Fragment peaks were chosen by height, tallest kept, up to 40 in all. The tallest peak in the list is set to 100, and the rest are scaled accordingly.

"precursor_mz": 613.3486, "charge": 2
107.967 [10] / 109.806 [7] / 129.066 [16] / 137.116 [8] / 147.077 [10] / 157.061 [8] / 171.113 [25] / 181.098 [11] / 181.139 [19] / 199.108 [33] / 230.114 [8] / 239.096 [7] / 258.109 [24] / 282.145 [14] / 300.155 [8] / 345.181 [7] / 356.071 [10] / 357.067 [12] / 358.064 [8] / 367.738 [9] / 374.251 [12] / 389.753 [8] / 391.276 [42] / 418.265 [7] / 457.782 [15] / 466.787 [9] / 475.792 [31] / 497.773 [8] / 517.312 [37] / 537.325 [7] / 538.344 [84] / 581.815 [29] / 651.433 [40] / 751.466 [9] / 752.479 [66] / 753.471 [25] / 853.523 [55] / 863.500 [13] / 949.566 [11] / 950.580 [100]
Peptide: SSTPTTIFPIR(+6) (99%)
Mods: a heavy SILAC label on R11
Chemical formula: C49[13C]6H90N14O17
Theoretical neutral mass: 1224.6810 Da
Source protein: THO complex subunit 6 (THOC6, Q86W42)
Position in protein: 248-258
Precursor neutral mass: 1224.683 Da
Residues whose order the peaks leave open: S1-T3, P9-I10
Fragment assignments:
  950.580 y(8)
  538.344 y(4)
  752.479 y(6)
  853.523 y(7)
  391.276 y(3)
  651.433 y(5)
  517.312 y(9)-H2O 2+
  199.108 internal TP
  475.792 y(8) 2+
  171.113 internal TP-CO
  258.109 b(3)-H2O
  181.139 y(1)
  282.145 internal TPT-H2O
  374.251 y(3)-NH3
  181.098 internal TP-H2O
  147.077 a(2)
  466.787 y(8)-H2O 2+
  367.738 y(6)-H2O 2+
  300.155 internal TPT
  157.061 b(2)-H2O
  418.265 y(7)-H2O 2+

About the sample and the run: The sample was obtained from Homo sapiens. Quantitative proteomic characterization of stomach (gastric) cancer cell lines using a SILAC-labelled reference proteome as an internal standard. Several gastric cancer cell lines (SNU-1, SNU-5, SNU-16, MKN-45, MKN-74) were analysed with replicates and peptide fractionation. Gastric cancer cell lysates mixed with a heavy SILAC-labelled reference proteome, digested, peptides fractionated, and fractions analysed by LC-MS/MS on a Q Exactive. Recorded for this sample: strain: MKN-45; material: cells; health: stomach cancer; fraction: fraction 7. Proteolytic enzyme: trypsin. Peptides were fragmented with HCD and the spectra were recorded on Q Exactive.